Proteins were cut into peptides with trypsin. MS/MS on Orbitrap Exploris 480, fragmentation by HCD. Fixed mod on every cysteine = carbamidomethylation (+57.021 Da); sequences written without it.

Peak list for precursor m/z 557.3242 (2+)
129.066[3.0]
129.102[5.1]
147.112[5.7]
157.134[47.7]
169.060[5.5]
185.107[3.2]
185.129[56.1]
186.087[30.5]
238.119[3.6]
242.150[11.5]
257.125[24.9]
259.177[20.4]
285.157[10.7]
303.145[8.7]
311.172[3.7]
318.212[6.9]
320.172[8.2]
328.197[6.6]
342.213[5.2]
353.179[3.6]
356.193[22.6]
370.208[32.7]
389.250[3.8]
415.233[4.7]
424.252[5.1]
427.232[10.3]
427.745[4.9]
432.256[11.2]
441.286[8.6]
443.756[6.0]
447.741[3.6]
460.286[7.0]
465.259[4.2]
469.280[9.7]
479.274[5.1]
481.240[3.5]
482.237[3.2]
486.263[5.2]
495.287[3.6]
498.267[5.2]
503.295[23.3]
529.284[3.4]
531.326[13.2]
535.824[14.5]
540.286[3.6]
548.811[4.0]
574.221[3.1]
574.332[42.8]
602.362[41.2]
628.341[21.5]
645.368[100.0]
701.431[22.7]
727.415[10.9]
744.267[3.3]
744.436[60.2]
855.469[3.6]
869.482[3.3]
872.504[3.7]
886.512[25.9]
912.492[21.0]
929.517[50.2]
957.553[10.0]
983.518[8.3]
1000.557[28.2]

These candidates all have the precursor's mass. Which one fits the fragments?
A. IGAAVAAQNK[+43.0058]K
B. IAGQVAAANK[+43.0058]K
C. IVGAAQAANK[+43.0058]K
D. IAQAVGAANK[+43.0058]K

(B)

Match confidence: 90%
Fragment annotation:
m/z 645.368: y6
m/z 744.436: y7
m/z 185.129: b2
m/z 929.517: y9
m/z 157.134: a2
m/z 574.332: y5
m/z 370.208: b4
m/z 186.087: int GQ
m/z 1000.557: y10
m/z 257.125: int AGQ
m/z 503.295: y4
m/z 356.193: int AGQV
m/z 628.341: y6-NH3
m/z 912.492: y9-NH3
m/z 242.150: b3
m/z 432.256: y3
m/z 727.415: y7-NH3
m/z 285.157: int GQV
m/z 469.280: b5
m/z 441.286: a5
m/z 318.212: y2
m/z 147.112: y1
m/z 486.263: y4-NH3
m/z 342.213: a4
m/z 129.102: y1-H2O
m/z 415.233: y3-NH3
m/z 465.259: y9²⁺
m/z 548.811: precursor-NH3²⁺
m/z 872.504: y8
m/z 855.469: y8-NH3
m/z 353.179: b4-NH3
m/z 129.066: int AG